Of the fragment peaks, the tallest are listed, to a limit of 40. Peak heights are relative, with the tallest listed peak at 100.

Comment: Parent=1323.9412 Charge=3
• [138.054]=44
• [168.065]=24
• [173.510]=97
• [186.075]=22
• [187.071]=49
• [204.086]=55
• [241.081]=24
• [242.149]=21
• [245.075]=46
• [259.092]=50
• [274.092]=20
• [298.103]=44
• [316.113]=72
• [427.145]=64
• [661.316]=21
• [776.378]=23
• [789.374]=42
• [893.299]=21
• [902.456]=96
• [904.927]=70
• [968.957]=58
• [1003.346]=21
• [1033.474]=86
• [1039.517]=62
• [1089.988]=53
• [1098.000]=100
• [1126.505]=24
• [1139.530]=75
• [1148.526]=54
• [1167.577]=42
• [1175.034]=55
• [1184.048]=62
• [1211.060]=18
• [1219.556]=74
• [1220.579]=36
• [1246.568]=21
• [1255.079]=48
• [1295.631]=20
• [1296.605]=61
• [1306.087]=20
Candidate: (tmt)-AAC(cam)EQLHQQQQQQ(deam)QEETAAATLLLQGEEEGEED (possible, 45%) or (tmt)-AAC(cam)EQLHQQQQQ(deam)QQEETAAATLLLQGEEEGEED (possible, 40%)
The peaks do not settle the modification site.
Neutral mass: 3968.802 Da
Peaks accounted for, taking the likeliest candidate: 187.07 (internal GE) | 241.08 (internal EE-H2O) | 242.15 (internal QL) | 245.08 (y2-H2O) | 259.09 (internal EE) | 298.10 (internal GEE-H2O) | 316.11 (internal GEE) | 661.32 (b4) | 776.38 (b11++) | 789.37 (b5) | 893.30 (y8) | 902.46 (b6) | 904.93 (b13++) | 968.96 (b14++) | 1003.35 (y9-H2O) | 1033.47 (b15++) | 1039.52 (b7) | 1098.00 (b16++) | 1148.53 (b17++) | 1167.58 (b8) | 1175.03 (b18-H2O++) | 1184.05 (b18++) | 1219.56 (b19++) | 1246.57 (b20-NH3++) | 1255.08 (b20++) | 1295.63 (b9) | 1296.61 (b21-H2O++)

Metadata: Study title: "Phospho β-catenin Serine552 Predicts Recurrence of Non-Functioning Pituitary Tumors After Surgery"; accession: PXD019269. Organism of origin: Homo sapiens. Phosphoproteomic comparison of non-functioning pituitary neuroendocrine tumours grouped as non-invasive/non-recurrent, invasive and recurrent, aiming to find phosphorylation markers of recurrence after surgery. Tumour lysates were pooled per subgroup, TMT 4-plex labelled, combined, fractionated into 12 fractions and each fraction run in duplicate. The sample: material: pituitary tumour tissue; clinical group: non-functioning pituitary tumour; extract: TiO2 phosphopeptide enrichment; tmt channels: non-invasive/non-recurrent (126), invasive (127, 129), recurrent (130); fraction: bRPLC fraction 2. Digested with trypsin. How were the spectra acquired? On LTQ Orbitrap, using HCD.